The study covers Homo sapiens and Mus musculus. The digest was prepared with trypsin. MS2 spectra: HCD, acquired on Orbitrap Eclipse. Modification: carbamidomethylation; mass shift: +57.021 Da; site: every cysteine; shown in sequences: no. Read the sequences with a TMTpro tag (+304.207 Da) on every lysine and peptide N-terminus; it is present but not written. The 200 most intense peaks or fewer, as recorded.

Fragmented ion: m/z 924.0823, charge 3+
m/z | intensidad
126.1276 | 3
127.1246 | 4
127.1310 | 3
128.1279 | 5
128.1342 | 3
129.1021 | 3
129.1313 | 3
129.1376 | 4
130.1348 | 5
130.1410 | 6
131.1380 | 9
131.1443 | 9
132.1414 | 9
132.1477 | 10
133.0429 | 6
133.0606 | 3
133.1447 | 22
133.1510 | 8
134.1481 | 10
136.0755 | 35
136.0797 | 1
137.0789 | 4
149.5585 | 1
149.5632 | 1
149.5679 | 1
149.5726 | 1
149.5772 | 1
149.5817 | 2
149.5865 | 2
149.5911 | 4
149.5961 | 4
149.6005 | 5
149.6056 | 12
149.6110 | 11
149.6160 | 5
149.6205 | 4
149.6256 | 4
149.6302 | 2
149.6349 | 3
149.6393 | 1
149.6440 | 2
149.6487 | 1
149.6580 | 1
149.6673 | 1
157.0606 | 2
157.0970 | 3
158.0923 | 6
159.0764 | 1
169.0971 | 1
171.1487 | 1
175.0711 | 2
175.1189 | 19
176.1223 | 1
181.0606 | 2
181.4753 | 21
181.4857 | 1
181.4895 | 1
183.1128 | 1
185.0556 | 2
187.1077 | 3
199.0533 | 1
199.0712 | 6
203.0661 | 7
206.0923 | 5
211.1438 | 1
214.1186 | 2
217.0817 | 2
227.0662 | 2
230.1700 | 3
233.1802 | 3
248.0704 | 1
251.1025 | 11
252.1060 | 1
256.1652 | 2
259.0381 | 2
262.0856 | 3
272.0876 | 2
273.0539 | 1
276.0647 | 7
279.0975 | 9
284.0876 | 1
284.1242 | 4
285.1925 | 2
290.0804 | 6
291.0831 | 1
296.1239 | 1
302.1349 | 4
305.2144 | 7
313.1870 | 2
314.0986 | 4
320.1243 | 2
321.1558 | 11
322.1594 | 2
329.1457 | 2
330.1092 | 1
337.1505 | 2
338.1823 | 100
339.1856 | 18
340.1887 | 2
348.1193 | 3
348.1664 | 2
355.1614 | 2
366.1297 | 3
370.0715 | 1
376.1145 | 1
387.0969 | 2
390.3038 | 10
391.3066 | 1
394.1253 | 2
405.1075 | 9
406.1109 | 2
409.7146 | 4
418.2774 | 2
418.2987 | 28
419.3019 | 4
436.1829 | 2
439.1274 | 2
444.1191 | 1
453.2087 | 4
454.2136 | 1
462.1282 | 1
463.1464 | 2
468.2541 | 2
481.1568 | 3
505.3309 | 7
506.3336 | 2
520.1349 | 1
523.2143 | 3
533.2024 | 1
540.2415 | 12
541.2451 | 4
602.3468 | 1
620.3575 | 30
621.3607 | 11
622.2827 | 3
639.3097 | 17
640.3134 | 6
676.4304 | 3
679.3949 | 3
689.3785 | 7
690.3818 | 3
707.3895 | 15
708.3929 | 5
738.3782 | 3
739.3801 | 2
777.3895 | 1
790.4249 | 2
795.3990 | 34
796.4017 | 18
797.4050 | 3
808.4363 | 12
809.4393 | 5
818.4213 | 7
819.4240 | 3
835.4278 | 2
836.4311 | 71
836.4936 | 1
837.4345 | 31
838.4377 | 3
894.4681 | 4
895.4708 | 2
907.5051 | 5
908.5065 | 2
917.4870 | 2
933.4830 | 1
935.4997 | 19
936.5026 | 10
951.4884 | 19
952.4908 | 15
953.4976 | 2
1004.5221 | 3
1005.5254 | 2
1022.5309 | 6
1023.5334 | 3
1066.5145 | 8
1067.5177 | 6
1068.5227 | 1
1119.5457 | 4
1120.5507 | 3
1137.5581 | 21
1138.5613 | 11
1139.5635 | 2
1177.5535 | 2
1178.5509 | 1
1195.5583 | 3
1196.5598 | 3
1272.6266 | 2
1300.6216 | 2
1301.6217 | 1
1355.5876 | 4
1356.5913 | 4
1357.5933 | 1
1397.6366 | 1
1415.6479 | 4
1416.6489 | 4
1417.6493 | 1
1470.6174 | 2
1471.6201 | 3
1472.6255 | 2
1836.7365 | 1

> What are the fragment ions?
126.13 = tag reporter; 127.12 = tag reporter; 127.13 = tag reporter; 128.13 = tag reporter; 128.13 = tag reporter; 129.10 = int(GV-CO); 129.13 = tag reporter; 129.14 = tag reporter; 130.13 = tag reporter; 130.14 = tag reporter; 131.14 = tag reporter; 131.14 = tag reporter; 132.14 = tag reporter; 132.15 = tag reporter; 133.04 = immonium C(cam); 133.14 = tag reporter; 133.15 = tag reporter; 134.15 = tag reporter; 136.08 = immonium Y; 137.08 = immonium Y isotope; 157.10 = int(GV); 158.09 = y1-NH3; 169.10 = int(VS-H2O); 175.07 = int(SD-CO); 175.12 = y1; 176.12 = y1 isotope; 185.06 = int(SD-H2O); 187.11 = int(VS); 199.07 = int(SE-H2O); 203.07 = int(SD); 214.12 = int(GVG); 217.08 = int(SE); 248.07 = int(DC-CO); 251.10 = int(DY-CO); 252.11 = int(DY-CO) isotope; 256.17 = int(VGV); 262.09 = int(CE-CO); 276.06 = int(DC); 279.10 = int(DY); 284.12 = int(VSD-H2O); 290.08 = int(CE); 291.08 = int(CE) isotope; 302.13 = int(VSD); 305.21 = whole tag; 313.19 = int(GVGV); 321.16 = y2-NH3; 322.16 = y2-NH3 isotope; 329.15 = int(DGVG); 338.18 = y2; 339.19 = y2 isotope; 340.19 = y2 2nd isotope; 348.12 = int(SDY-H2O); 366.13 = int(SDY); 387.10 = int(DCE-H2O); 390.30 = a1; 391.31 = a1 isotope; 394.13 = int(DYD); 405.11 = int(DCE); 406.11 = int(DCE) isotope; 418.30 = b1; 419.30 = b1 isotope; 436.18 = y3-NH3; 439.13 = int(YDC); 453.21 = y3; 454.21 = y3 isotope; 462.13 = int(CEDG); 481.16 = int(SDYD); 505.33 = b2; 506.33 = b2 isotope; 520.13 = int(DCED); 523.21 = y4-NH3; 540.24 = y4; 541.25 = y4 isotope; 602.35 = b3-H2O; 620.36 = b3; 621.36 = b3 isotope; 622.28 = y5-NH3; 639.31 = y5; 640.31 = y5 isotope; 679.39 = a4; 689.38 = b4-H2O; 690.38 = b4-H2O isotope; 707.39 = b4; 708.39 = b4 isotope; 738.38 = y6; 739.38 = y6 isotope; 777.39 = y7-H2O; 795.40 = y7; 796.40 = y7 isotope; 797.41 = y7 2nd isotope; 808.44 = a5; 809.44 = a5 isotope; 818.42 = b5-H2O; 819.42 = b5-H2O isotope; 836.43 = b5; 837.43 = b5 isotope; 838.44 = b5 2nd isotope; 894.47 = y8; 895.47 = y8 isotope; 907.51 = a6; 908.51 = a6 isotope; 917.49 = b6-H2O; 933.48 = y9-H2O; 935.50 = b6; 936.50 = b6 isotope; 951.49 = y9; 952.49 = y9 isotope; 953.50 = y9 2nd isotope; 1004.52 = b7-H2O; 1005.53 = b7-H2O isotope; 1022.53 = b7; 1023.53 = b7 isotope; 1066.51 = y10; 1067.52 = y10 isotope; 1068.52 = y10 2nd isotope; 1119.55 = b8-H2O; 1120.55 = b8-H2O isotope; 1137.56 = b8; 1138.56 = b8 isotope; 1139.56 = b8 2nd isotope; 1177.55 = y11-H2O; 1178.55 = y11-H2O isotope; 1195.56 = y11; 1196.56 = y11 isotope; 1272.63 = a9; 1300.62 = b9; 1301.62 = b9 isotope; 1355.59 = y12; 1356.59 = y12 isotope; 1357.59 = y12 2nd isotope; 1397.64 = b10-H2O; 1415.65 = b10; 1416.65 = b10 isotope; 1417.65 = b10 2nd isotope; 1470.62 = y13

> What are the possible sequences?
{"ISDSEVSDYDCEDGVGVVSDYR": "near certain"}